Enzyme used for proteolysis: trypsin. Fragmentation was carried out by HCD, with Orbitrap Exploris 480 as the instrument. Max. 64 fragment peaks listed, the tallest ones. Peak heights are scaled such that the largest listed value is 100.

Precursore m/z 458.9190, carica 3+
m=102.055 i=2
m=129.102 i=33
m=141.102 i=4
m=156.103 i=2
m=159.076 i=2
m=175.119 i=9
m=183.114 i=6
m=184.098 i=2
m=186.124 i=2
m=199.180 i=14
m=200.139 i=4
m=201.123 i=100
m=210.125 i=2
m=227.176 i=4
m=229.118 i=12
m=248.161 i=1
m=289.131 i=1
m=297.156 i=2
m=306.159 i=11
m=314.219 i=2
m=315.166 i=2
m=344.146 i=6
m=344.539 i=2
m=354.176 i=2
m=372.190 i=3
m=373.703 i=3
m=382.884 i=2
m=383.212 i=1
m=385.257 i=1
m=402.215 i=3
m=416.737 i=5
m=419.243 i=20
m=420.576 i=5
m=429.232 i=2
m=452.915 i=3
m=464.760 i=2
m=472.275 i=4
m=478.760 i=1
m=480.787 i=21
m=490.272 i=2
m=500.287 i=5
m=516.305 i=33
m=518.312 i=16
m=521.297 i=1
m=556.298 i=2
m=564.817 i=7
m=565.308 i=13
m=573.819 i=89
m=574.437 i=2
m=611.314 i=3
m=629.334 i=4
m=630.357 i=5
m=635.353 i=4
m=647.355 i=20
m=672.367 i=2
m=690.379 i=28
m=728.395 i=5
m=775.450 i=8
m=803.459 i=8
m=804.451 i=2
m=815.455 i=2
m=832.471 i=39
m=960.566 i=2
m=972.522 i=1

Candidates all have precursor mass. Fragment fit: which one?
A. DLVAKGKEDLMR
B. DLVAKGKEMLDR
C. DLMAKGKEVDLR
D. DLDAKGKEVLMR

Best fit: D

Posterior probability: 99%
Fragment annotation: immonium E at 102.055; y1+ at 175.119; int KG at 186.124; int AK at 200.139; a2+ at 201.123; y3++ at 210.125; b2+ at 229.118; y2-NH3+ at 289.131; y2+ at 306.159; int KGK at 314.219; int DAK at 315.166; b3+ at 344.146; y9+++ at 344.539; int DAKG at 372.190; y10+++ at 382.884; int AKGK at 385.257; y3-NH3+ at 402.215; y7++ at 416.737; y3+ at 419.243; y11+++ at 420.576; precursor-H2O+++ at 452.915; y8-NH3++ at 472.275; b9++ at 478.760; y8++ at 480.787; y9++ at 516.305; y4+ at 518.312; y10-H2O++ at 564.817; y10-NH3++ at 565.308; y10++ at 573.819; y11++ at 630.357; y5+ at 647.355; b7+ at 728.395; y6+ at 775.450; y7+ at 832.471; y8+ at 960.566